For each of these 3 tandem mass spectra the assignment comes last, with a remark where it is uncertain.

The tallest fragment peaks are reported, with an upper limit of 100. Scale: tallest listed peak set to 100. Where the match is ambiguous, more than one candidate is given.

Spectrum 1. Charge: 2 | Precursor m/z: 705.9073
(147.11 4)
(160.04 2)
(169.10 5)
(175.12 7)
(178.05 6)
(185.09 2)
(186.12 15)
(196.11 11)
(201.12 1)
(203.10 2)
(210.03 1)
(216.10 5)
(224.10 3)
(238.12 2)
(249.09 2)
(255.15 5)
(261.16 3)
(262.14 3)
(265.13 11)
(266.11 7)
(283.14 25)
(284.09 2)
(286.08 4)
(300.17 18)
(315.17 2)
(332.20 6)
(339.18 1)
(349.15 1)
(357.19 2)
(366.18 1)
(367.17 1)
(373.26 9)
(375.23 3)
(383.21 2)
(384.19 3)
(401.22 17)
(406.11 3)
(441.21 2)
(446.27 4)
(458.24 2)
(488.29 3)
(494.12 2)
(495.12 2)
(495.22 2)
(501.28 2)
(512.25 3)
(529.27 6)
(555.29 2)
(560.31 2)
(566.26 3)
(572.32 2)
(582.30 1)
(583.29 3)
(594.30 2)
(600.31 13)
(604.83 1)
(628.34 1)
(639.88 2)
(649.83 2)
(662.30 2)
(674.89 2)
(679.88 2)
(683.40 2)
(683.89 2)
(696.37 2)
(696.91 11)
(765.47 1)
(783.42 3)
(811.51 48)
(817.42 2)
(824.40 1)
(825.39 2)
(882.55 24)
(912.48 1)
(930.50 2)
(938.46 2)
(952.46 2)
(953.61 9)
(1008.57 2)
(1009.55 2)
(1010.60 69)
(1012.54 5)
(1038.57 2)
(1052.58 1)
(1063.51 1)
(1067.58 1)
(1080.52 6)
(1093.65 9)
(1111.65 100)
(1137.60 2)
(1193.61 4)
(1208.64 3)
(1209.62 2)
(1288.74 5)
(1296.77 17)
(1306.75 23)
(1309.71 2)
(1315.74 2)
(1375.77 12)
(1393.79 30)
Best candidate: NK(cam)TGAAPIIDVVR - 0.75; (cam)-NKTGAAPIIDVVR - 0.15
The doubt is over which residue is modified.
Measured neutral mass: 1409.800 Da
Matched peaks for the first candidate: 175.12 = y(1), 373.26 = y(3), 488.29 = y(4), 811.51 = y(7), 882.55 = y(8), 1010.60 = y(10), 1111.65 = y(11), 1296.77 = y(12), 300.17 = b(2), 401.22 = b(3), 458.24 = b(4), 529.27 = b(5), 600.31 = b(6), 1038.57 = b(10), 1093.65 = y(11)-H2O, 639.88 = y(12)-H2O++, 283.14 = b(2)-NH3, 383.21 = b(3)-H2O, 384.19 = b(3)-NH3, 441.21 = b(4)-NH3, 512.25 = b(5)-NH3, 582.30 = b(6)-H2O, 583.29 = b(6)-NH3, 560.31 = b(11)-H2O++, 501.28 = a(5), 572.32 = a(6), 696.91 = prec-H2O++, 169.10 = internal AP

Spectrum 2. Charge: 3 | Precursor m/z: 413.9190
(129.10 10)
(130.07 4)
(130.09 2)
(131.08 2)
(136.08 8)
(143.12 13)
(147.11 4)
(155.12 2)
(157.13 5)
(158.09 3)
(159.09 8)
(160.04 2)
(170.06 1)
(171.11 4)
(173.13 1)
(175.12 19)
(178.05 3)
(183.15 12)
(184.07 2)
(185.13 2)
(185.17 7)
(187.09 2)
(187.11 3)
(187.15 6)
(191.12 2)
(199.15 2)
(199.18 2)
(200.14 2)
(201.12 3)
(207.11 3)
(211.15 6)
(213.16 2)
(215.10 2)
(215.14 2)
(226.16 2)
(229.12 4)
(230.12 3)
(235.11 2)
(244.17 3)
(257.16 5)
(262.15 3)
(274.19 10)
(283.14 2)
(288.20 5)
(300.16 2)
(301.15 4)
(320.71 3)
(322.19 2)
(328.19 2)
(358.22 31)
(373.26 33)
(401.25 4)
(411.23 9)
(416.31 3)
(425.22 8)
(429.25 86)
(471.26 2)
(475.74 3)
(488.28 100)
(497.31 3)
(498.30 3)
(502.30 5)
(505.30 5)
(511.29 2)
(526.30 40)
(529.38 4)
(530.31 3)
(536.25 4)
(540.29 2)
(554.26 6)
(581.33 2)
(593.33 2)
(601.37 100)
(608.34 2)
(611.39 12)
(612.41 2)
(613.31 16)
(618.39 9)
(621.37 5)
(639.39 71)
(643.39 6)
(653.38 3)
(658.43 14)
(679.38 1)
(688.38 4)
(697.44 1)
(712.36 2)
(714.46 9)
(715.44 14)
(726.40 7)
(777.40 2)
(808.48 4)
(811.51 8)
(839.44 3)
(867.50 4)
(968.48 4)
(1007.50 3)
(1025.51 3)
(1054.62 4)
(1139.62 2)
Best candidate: KTGAAPIIDVVR - 0.99
Calculated monoisotopic mass: 1238.7347 Da; Intensity explained: 64%; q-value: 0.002; Measured neutral mass: 1238.735 Da
Matched peaks: 175.12 = y(1), 274.19 = y(2), 373.26 = y(3), 488.28 = y(4), 601.37 = y(5), 714.46 = y(6), 811.51 = y(7), 429.25 = b(5), 526.30 = b(6), 639.39 = b(7), 867.50 = b(9), 158.09 = y(1)-NH3, 257.16 = y(2)-NH3, 471.26 = y(4)-NH3, 411.23 = b(5)-H2O, 621.37 = b(7)-H2O, 401.25 = a(5), 498.30 = a(6), 611.39 = a(7), 183.15 = internal PI-CO, 187.11 = internal DV-CO, 199.15 = internal VV, 201.12 = internal ID-CO, 211.15 = internal PI, 215.10 = internal DV, 229.12 = internal ID, 230.12 = internal TGA, 301.15 = internal TGAA, 328.19 = internal IDV

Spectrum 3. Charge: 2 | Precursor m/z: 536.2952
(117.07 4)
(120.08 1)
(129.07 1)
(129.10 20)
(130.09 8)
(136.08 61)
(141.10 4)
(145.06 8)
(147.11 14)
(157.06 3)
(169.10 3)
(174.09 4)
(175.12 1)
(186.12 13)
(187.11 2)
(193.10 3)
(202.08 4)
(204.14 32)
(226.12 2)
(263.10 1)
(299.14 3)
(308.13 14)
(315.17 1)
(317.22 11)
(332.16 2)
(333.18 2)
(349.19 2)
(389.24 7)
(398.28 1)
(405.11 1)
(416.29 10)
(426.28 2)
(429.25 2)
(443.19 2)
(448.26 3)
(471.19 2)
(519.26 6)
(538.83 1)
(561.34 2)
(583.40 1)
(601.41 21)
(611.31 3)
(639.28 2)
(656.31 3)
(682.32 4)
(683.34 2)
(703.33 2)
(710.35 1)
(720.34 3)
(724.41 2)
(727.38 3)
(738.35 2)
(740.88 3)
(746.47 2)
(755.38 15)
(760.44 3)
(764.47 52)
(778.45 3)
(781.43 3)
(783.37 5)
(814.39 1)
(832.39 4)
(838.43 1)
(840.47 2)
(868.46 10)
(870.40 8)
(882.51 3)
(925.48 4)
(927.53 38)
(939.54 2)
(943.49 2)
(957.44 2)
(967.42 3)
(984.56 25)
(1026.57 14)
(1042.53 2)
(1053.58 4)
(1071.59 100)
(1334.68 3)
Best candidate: SGYYK(cam)VLGK - 0.90
Calculated monoisotopic mass: 1070.5760 Da; Intensity explained: 77%; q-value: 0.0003; Measured neutral mass: 1070.576 Da
Matched peaks: 147.11 = y(1), 204.14 = y(2), 317.22 = y(3), 416.29 = y(4), 601.41 = y(5), 764.47 = y(6), 927.53 = y(7), 984.56 = y(8), 145.06 = b(2), 308.13 = b(3), 471.19 = b(4), 656.31 = b(5), 755.38 = b(6), 868.46 = b(7), 925.48 = b(8), 129.10 = y(1)-H2O, 130.09 = y(1)-NH3, 186.12 = y(2)-H2O, 187.11 = y(2)-NH3, 639.28 = b(5)-NH3, 738.35 = b(6)-NH3, 117.07 = a(2), 443.19 = a(4), 727.38 = a(6), 840.47 = a(7), 1071.59 = prec, 349.19 = internal YK(cam), 448.26 = internal YK(cam)V, 561.34 = internal YK(cam)VL, 136.08 = Imm-Y

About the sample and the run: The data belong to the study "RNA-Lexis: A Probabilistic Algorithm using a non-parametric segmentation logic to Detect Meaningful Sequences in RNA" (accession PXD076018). The sample is from Homo sapiens. The digesting enzyme was trypsin. Instrument | Orbitrap Exploris 480. The peak lists were processed by MaxQuant, which moves fragments of known charge to their 1+ m/z.